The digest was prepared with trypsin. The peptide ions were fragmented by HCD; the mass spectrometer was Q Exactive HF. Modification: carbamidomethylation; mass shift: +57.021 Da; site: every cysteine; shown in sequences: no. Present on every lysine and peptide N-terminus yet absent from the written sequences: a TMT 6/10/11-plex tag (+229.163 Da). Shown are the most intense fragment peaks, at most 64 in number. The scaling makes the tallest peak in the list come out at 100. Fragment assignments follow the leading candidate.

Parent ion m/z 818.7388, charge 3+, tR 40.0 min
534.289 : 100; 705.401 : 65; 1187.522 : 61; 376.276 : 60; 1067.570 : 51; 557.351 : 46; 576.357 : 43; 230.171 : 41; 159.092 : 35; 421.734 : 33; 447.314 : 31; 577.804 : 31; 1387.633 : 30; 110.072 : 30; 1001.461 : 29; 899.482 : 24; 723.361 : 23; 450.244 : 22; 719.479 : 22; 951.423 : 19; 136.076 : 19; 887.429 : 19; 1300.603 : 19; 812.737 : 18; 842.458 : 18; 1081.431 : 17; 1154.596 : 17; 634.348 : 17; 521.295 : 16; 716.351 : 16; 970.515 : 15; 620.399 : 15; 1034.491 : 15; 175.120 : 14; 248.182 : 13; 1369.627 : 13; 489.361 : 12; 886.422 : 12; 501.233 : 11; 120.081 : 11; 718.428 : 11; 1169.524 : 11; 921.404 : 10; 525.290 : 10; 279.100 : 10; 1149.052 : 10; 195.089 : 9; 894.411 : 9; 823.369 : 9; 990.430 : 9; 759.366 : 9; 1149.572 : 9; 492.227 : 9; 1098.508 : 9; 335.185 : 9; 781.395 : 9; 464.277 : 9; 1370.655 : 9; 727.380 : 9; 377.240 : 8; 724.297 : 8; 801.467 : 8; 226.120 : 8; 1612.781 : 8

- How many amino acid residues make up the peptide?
  Peptide length = 18 residues.

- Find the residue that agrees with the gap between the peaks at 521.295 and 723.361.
  A difference of 202.066 is observed; it matches tryptophan (W) with oxidation, residue mass 202.074.

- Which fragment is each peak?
  * 376.28 = y1+
* 447.31 = y2+
* 576.36 = y3+
* 705.40 = y4+
* 842.46 = y5+
* 421.73 = y5++
* 899.48 = y6+
* 450.24 = y6++
* 970.52 = y7+
* 1067.57 = y8+
* 534.29 = y8++
* 1154.60 = y9+
* 577.80 = y9++
* 634.35 = y10++
* 727.38 = y12++
* 377.24 = b1+
* 464.28 = b2+
* 521.30 = b3+
* 723.36 = b4+
* 886.42 = b5+
* 1001.46 = b6+
* 1187.52 = b8+
* 1300.60 = b9+
* 1387.63 = b10+
* 525.29 = y8-H2O++
* 1169.52 = b8-H2O+
* 1369.63 = b10-H2O+
* 812.74 = prec-H2O+++
* 195.09 = GH internal
* 226.12 = PAG internal
* 279.10 = YD internal
* 110.07 = immonium H
* 120.08 = immonium F
* 136.08 = immonium Y
* 159.09 = immonium W
* 230.17 = cleaved tag

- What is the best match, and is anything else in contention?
  FSGW[Oxidation]YDADLSPAGHEEAK
Est. probability: 90%

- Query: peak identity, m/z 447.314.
  The peak at m/z 447.314 is y2+: the last 2 residues (AK), charge 1+.